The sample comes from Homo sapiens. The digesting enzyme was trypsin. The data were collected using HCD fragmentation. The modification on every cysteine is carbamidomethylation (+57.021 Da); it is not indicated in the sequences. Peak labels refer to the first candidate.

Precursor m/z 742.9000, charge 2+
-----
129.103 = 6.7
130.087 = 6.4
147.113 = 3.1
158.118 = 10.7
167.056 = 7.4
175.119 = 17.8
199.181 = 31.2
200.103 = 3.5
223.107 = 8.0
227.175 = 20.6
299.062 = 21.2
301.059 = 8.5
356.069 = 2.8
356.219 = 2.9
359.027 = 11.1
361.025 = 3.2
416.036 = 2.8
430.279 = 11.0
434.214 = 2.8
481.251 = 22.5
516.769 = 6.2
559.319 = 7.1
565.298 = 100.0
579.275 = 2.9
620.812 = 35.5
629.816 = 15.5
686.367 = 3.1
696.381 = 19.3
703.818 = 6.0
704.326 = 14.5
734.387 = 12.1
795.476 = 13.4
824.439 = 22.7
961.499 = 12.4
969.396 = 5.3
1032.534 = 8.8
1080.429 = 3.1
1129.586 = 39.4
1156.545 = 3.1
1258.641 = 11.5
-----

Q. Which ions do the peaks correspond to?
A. [(175.12, "y1"), (199.18, "a2"), (227.18, "b2"), (356.22, "b3"), (430.28, "y4"), (434.21, "internal-PAHQ"), (481.25, "y8^2+"), (516.77, "y9^2+"), (559.32, "y5"), (565.30, "y10^2+"), (620.81, "y11-H2O^2+"), (629.82, "y11^2+"), (686.37, "y12^2+"), (696.38, "y6"), (734.39, "parent-NH3^2+"), (824.44, "y7"), (961.50, "y8"), (1032.53, "y9"), (1129.59, "y10"), (1258.64, "y11")]

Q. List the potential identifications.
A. LIEPAHQHEAALR, 99%